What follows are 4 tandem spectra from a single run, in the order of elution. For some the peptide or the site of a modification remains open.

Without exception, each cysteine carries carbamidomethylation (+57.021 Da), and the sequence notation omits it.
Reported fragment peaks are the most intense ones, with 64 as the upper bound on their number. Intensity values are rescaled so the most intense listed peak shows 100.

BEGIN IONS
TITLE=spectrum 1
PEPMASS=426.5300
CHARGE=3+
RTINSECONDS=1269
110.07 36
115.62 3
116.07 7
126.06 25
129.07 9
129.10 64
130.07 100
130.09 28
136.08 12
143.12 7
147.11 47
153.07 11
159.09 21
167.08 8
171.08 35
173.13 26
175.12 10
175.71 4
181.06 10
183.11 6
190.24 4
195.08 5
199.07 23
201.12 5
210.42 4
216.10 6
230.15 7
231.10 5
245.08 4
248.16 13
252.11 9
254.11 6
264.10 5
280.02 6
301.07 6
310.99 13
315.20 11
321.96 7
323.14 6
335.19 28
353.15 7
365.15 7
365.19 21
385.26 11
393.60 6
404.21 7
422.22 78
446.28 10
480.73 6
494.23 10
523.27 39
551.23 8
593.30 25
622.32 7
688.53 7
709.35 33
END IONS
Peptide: QSTN(deam)HWTSSTK (55%); or Q(deam)STNHWTSSTK (40%)
The peaks do not settle the modification site.
Ions assigned for the leading candidate:
  147.11 y1
  248.16 y2
  335.19 y3
  422.22 y4
  523.27 y5
  709.35 y6
  216.10 b2
  129.10 y1-H2O
  130.09 y1-NH3
  230.15 y2-H2O
  116.07 y2-NH3(2+)
  159.09 y3-H2O(2+)
  404.21 y4-H2O
  199.07 b2-NH3
  551.23 b5-H2O
  110.07 Imm-H

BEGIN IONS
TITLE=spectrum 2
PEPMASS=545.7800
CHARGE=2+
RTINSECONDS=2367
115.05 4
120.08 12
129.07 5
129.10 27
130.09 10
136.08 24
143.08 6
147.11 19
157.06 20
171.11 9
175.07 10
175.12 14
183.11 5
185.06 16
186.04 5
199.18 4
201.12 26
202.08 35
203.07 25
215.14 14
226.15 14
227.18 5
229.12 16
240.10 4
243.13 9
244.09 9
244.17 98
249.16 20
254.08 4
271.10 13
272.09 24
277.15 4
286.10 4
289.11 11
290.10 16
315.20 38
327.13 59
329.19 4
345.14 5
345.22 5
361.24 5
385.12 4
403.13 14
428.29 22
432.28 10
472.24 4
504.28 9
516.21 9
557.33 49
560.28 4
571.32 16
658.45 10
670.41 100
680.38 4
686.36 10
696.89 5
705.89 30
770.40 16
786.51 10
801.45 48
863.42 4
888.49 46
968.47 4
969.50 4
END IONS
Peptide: SN(deam)SMLELAPK (60%); or SNSMLELAPK picked at isotope +1 (30%)
Either deamidation, or the instrument picked a heavier isotope.
Ions assigned for the leading candidate:
  147.11 y1
  244.17 y2
  315.20 y3
  428.29 y4
  557.33 y5
  670.41 y6
  801.45 y7
  888.49 y8
  203.07 b2
  290.10 b3
  129.10 y1-H2O
  130.09 y1-NH3
  226.15 y2-H2O
  185.06 b2-H2O
  186.04 b2-NH3
  272.09 b3-H2O
  403.13 b4-H2O
  516.21 b5-H2O
  175.07 a2
  215.14 internal LE-CO
  243.13 internal LE

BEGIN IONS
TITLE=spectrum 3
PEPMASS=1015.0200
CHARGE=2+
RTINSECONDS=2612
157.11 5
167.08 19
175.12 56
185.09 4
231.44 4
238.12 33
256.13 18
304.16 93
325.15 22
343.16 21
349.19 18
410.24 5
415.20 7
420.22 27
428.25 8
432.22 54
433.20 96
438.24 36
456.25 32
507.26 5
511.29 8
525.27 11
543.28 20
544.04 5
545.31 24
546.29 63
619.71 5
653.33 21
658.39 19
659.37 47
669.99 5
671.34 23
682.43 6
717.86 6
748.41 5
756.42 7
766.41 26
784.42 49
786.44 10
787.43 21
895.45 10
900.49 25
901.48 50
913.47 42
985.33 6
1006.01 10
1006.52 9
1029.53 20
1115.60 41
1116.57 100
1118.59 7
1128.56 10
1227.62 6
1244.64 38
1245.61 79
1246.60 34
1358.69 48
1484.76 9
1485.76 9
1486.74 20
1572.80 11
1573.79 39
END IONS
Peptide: PSASLSQLESQNQLLQ(deam)ER (55%); or PSASLSQLESQNQ(deam)LLQER (25%)
The peaks do not settle the modification site.
Ions assigned for the leading candidate:
  175.12 y1
  304.16 y2
  433.20 y3
  546.29 y4
  659.37 y5
  787.43 y6
  901.48 y7
  1029.53 y8
  1116.57 y9
  1245.61 y10
  1358.69 y11
  1486.74 y12
  1573.79 y13
  185.09 b2
  256.13 b3
  343.16 b4
  456.25 b5
  543.28 b6
  671.34 b7
  784.42 b8
  913.47 b9
  1128.56 b11
  157.11 y1-H2O
  415.20 y3-H2O
  167.08 b2-H2O
  238.12 b3-H2O
  325.15 b4-H2O
  438.24 b5-H2O
  525.27 b6-H2O
  653.33 b7-H2O
  766.41 b8-H2O
  895.45 b9-H2O
  428.25 a5
  756.42 a8
  1006.01 p-H2O(2+)

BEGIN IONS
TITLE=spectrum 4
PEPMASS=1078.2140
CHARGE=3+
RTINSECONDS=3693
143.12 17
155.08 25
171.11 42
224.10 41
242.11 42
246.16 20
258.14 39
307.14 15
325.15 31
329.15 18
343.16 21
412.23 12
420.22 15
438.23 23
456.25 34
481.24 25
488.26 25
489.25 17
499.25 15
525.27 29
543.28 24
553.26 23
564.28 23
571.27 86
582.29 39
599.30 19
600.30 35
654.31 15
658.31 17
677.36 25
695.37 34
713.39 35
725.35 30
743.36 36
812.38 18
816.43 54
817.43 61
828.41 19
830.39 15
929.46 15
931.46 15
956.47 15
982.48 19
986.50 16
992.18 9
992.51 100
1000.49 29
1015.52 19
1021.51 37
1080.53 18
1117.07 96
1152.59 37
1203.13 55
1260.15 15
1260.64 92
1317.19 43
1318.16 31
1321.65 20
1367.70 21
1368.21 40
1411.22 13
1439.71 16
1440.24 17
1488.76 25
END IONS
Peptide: VASPGSTIDTAPLSSVDSLIN(deam)KFDSQLGGQAR (90%)
Precursor mass error: -1.8 ppm
Explained intensity: 68%
Residues whose order the peaks leave open: V1-A2, P12-I20, N21-F23, S25-L27, G28-Q30, A31-R32
Ions assigned:
  246.16 y2
  488.26 y5
  816.43 y8
  931.46 y9
  1321.65 y12
  1117.07 y21(2+)
  1152.59 y22(2+)
  1203.13 y23(2+)
  1260.64 y24(2+)
  1317.19 y25(2+)
  1367.70 y26(2+)
  1411.22 y27(2+)
  1439.71 y28(2+)
  992.51 y29(3+)
  1021.51 y30(3+)
  171.11 b2
  258.14 b3
  412.23 b5
  499.25 b6
  600.30 b7
  713.39 b8
  828.41 b9
  929.46 b10
  1000.49 b11
  481.24 b6-H2O
  582.29 b7-H2O
  695.37 b8-H2O
  982.48 b11-H2O
  143.12 a2
  155.08 internal PG
  224.10 internal SPG-H2O
  242.11 internal SPG
  329.15 internal SPGS
  343.16 internal PGST
  456.25 internal PGSTI
  571.27 internal PGSTID
  599.30 internal PLSSVD

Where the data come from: Origin (species): Homo sapiens. Protein digestion was performed with trypsin. The spectra were recorded with HCD fragmentation.